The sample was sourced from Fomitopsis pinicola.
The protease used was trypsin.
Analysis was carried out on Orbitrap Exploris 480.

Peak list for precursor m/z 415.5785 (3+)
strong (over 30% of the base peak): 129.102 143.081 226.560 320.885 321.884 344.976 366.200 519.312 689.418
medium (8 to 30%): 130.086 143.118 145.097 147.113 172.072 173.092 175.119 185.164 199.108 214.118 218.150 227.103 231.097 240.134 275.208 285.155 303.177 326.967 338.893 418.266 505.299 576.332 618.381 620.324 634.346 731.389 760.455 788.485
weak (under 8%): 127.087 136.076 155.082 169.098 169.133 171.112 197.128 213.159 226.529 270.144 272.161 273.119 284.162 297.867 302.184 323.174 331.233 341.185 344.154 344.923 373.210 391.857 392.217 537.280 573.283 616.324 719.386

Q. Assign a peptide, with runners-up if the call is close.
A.
1) ATNGIVIATEKK 0.99

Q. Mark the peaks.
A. 129.102 -> y1-18, 130.086 -> y1-17, 145.097 -> a2, 147.113 -> y1, 155.082 -> b2-18, 173.092 -> b2, 275.208 -> y2, 344.154 -> b4, 505.299 -> y4, 576.332 -> y5, 689.418 -> y6, 788.485 -> y7
Probably mixed in: AAAVTSLAK (2+), giving 143.081 -> b2, 214.118 -> b3, 218.150 -> y2, 331.233 -> y3, 418.266 -> y4, 519.312 -> y5, 618.381 -> y6, 760.455 -> y8